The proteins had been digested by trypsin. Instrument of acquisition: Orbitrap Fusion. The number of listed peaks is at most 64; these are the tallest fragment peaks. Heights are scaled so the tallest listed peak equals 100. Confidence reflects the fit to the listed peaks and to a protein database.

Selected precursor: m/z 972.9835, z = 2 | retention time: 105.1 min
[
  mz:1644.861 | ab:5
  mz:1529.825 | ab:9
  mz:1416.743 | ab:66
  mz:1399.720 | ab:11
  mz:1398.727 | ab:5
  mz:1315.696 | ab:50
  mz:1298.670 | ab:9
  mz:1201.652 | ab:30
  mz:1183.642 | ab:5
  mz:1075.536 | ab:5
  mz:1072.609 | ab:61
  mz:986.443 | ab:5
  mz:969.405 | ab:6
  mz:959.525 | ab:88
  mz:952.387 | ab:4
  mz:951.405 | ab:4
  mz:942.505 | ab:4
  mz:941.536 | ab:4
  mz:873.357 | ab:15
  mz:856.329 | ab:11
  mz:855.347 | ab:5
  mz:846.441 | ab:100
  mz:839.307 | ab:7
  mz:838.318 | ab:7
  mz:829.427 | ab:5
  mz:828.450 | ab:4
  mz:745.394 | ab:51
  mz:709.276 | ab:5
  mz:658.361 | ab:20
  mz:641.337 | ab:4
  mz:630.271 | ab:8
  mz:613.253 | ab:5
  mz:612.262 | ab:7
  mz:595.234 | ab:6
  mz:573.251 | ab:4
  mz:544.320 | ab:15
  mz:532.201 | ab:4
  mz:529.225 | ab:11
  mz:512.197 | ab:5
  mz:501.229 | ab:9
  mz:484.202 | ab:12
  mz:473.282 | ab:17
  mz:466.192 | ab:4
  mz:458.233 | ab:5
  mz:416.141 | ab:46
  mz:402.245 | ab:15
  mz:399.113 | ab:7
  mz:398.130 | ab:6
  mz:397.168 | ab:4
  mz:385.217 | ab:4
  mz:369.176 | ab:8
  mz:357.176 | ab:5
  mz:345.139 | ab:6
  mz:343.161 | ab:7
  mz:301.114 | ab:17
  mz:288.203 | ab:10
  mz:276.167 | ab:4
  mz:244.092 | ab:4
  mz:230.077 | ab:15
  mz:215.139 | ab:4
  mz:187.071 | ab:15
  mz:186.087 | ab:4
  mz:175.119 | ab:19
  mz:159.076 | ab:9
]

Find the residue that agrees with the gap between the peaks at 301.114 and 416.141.
Delta = 115.027; match: aspartate (D) (residue mass 115.027).

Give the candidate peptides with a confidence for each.
DANDLTNELLTSNAANLR - 99%

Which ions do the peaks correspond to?
* 175.12 = y1
* 288.20 = y2
* 402.25 = y3
* 473.28 = y4
* 544.32 = y5
* 658.36 = y6
* 745.39 = y7
* 846.44 = y8
* 959.53 = y9
* 1072.61 = y10
* 1201.65 = y11
* 1315.70 = y12
* 1416.74 = y13
* 1529.83 = y14
* 1644.86 = y15
* 187.07 = b2
* 301.11 = b3
* 416.14 = b4
* 529.23 = b5
* 630.27 = b6
* 873.36 = b8
* 986.44 = b9
* 385.22 = y3-NH3
* 641.34 = y6-NH3
* 942.51 = y9-NH3
* 1183.64 = y11-H2O
* 1298.67 = y12-NH3
* 1398.73 = y13-H2O
* 1399.72 = y13-NH3
* 398.13 = b4-H2O
* 399.11 = b4-NH3
* 512.20 = b5-NH3
* 612.26 = b6-H2O
* 855.35 = b8-H2O
* 856.33 = b8-NH3
* 159.08 = a2
* 501.23 = a5
* 186.09 = internal AN
* 215.14 = internal LT
* 230.08 = internal ND
* 244.09 = internal NE
* 343.16 = internal NDL
* 345.14 = internal TNE
* 357.18 = internal NEL

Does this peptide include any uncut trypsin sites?
No.

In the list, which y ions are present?
y1, y2, y3, y4, y5, y6, y7, y8, y9, y10, y11, y12, y13, y14 and y15.